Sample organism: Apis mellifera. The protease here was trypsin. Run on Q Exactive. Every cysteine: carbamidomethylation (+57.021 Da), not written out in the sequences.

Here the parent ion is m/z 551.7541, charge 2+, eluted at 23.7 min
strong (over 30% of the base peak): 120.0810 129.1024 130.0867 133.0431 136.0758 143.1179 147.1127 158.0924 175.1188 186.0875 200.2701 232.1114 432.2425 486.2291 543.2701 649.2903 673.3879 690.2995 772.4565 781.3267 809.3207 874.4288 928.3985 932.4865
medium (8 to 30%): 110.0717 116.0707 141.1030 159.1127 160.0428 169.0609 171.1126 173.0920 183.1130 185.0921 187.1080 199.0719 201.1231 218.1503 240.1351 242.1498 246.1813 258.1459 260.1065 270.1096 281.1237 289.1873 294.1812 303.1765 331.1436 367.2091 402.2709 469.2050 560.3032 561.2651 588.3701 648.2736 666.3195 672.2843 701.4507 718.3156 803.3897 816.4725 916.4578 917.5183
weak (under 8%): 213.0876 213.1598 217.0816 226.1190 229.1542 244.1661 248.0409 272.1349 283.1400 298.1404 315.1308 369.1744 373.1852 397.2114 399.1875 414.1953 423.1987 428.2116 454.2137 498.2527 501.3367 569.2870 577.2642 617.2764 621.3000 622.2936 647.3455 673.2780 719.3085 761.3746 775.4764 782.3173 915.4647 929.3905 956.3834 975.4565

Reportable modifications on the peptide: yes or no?
No reportable modification.

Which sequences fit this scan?
#1 RDVDYCFK [confident, 98%]

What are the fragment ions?
- 147.1127: y1
- 294.1812: y2
- 454.2137: y3
- 617.2764: y4
- 272.1349: b2
- 486.2291: b4
- 649.2903: b5
- 809.3207: b6
- 956.3834: b7
- 129.1024: y1-H2O
- 130.0867: y1-NH3
- 928.3985: y7-H2O
- 469.2050: b4-NH3
- 621.3000: a5
- 781.3267: a6
- 120.0810: immonium F
- 133.0431: immonium C(cam)
- 136.0758: immonium Y

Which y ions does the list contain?
y1, y2, y3 and y4.

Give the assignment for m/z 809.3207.
m/z 809.3207 corresponds to b6, i.e. the first 6 residues (RDVDYC), charge 1+.